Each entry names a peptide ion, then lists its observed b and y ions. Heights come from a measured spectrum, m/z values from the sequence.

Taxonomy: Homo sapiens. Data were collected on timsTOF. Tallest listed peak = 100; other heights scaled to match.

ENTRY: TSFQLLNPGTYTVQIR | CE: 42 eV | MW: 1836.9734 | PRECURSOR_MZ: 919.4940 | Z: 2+
416.262=17 = y3
464.214=44 = b4
515.330=45 = y4
577.298=19 = b5
616.378=40 = y5
690.382=28 = b6
779.441=43 = y6
804.425=26 = b7
937.510=61 = y8
1034.563=100 = y9
1148.606=28 = y10
1261.690=20 = y11
1374.774=31 = y12
//

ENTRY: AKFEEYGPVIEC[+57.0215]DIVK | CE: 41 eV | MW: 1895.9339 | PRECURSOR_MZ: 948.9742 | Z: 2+
476.250=58 = b4
605.293=57 = b5
763.365=21 = y6
768.356=62 = b6
825.378=100 = b7
876.450=26 = y7
975.518=38 = y8
1072.571=91 = y9
1129.592=25 = y10
1134.583=33 = b10
1292.656=88 = y11
//

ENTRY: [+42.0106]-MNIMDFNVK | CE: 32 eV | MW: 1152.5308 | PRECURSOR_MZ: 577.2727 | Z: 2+
246.181=12 = y2
288.101=19 = b2
360.224=27 = y3
401.185=4 = b3
507.293=24 = y4
622.320=51 = y5
647.253=6 = b5
753.360=100 = y6
866.444=13 = y7
980.487=10 = y8
1007.432=4 = b8
//

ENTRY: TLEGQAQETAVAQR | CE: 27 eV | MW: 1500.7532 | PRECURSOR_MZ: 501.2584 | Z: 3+
487.257=42 = y9++
579.797=100 = y11++
600.299=29 = b6
644.318=27 = y12++
774.410=19 = y7
857.400=18 = b8
902.469=28 = y8
//

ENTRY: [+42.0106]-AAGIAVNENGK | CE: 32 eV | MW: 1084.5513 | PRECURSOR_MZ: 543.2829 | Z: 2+
355.198=29 = b4
426.235=23 = b5
660.331=51 = y6
731.368=100 = y7
901.474=18 = y9
972.511=10 = y10
//

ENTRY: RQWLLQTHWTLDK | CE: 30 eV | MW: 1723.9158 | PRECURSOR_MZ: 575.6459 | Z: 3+
262.140=51 = y2
349.211=84 = b5++
375.224=52 = y3
400.208=53 = y6++
413.240=27 = b6++
471.246=100 = b3
514.762=41 = y8++
532.293=35 = b8++
584.330=44 = b4
625.333=33 = b9++
662.351=85 = y5
675.857=58 = b10++
697.414=31 = b5
720.885=38 = y11++
732.399=37 = b11++
789.912=41 = b12++
799.410=71 = y6
825.473=83 = b6
900.457=28 = y7
926.521=29 = b7
1028.516=19 = y8
//

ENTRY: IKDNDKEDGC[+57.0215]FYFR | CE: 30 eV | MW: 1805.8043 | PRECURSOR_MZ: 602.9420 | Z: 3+
322.187=37 = y2
357.213=35 = b3
396.679=27 = y5++
471.256=35 = b4
479.727=49 = b8++
485.251=66 = y3
586.283=36 = b5
588.253=42 = b10++
611.271=24 = y9++
632.319=26 = y4
661.788=17 = b11++
668.785=29 = y10++
714.378=40 = b6
725.806=44 = y11++
783.320=100 = y12++
792.350=18 = y5
847.367=32 = y13++
849.371=34 = y6
964.398=22 = y7
1093.441=25 = y8
1221.536=24 = y9
1322.568=20 = b11
//

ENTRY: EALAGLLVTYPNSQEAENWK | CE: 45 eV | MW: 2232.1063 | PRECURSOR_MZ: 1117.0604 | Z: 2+
555.314=40 = b6
647.315=71 = y5
668.398=57 = b7
767.466=55 = b8
1031.577=40 = b10
1105.491=58 = y9
1202.544=87 = y10
1242.673=55 = b12
1365.607=100 = y11
//

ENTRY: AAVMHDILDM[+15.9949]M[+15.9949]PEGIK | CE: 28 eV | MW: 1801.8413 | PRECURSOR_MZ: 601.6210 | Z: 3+
313.142=72 = b6++
476.709=65 = y8++
543.314=65 = y5
557.257=96 = b10++
625.276=66 = b6
679.301=22 = b12++
690.349=26 = y6
715.836=100 = y12++
738.360=82 = b7
851.444=34 = b8
866.409=39 = y15++
952.411=26 = y8
966.471=32 = b9
1113.507=45 = b10
//

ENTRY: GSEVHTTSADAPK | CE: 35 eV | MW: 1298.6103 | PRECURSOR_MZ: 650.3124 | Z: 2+
244.166=81 = y2
373.172=41 = b4
430.230=59 = y4
501.267=34 = y5
510.231=67 = b5
588.299=37 = y6
611.278=57 = b6
689.346=29 = y7
712.326=31 = b7
790.394=100 = y8
799.358=28 = b8
870.395=24 = b9
927.453=44 = y9
985.422=34 = b10
1026.521=48 = y10
1056.459=45 = b11
//

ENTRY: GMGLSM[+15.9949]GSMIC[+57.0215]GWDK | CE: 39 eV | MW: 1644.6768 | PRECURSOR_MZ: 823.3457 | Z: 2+
359.175=41 = b4
446.207=32 = b5
448.219=29 = y3
505.241=57 = y4
593.242=56 = b6
650.264=47 = b7
665.271=100 = y5
737.296=26 = b8
778.355=33 = y6
868.336=22 = b9
909.396=61 = y7
996.428=80 = y8
1053.449=78 = y9
1200.485=46 = y10
1287.517=18 = y11
1384.552=18 = b13
//

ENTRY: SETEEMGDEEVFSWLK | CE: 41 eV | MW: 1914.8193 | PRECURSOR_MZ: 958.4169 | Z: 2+
217.082=38 = b2
260.197=53 = y2
318.130=34 = b3
446.276=34 = y3
447.172=49 = b4
533.308=34 = y4
576.215=100 = b5
680.377=64 = y5
707.255=23 = b6
764.277=28 = b7
779.445=33 = y6
879.304=33 = b8
908.488=24 = y7
1008.346=27 = b9
1037.530=28 = y8
1137.389=22 = b10
1152.557=8 = y9
1209.579=40 = y10
1236.457=15 = b11
1340.619=17 = y11
1469.662=14 = y12
//

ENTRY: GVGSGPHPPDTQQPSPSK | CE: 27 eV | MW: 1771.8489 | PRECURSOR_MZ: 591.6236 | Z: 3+
331.198=14 = y3
358.172=19 = b5
418.230=8 = y4
515.282=28 = y5
565.765=30 = b12++
629.794=14 = b13++
643.341=22 = y6
736.860=15 = y14++
780.376=36 = y15++
808.887=100 = y16++
1002.464=18 = b11
1084.527=22 = y10
1181.580=13 = y11
//

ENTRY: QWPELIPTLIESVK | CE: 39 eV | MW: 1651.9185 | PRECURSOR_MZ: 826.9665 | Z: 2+
315.145=100 = b2
333.213=38 = y3
412.198=22 = b3
462.256=30 = y4
541.241=46 = b4
575.340=34 = y5
767.409=58 = b6
789.472=95 = y7
886.524=50 = y8
999.608=47 = y9
1112.693=56 = y10
1241.735=22 = y11
1338.788=71 = y12
//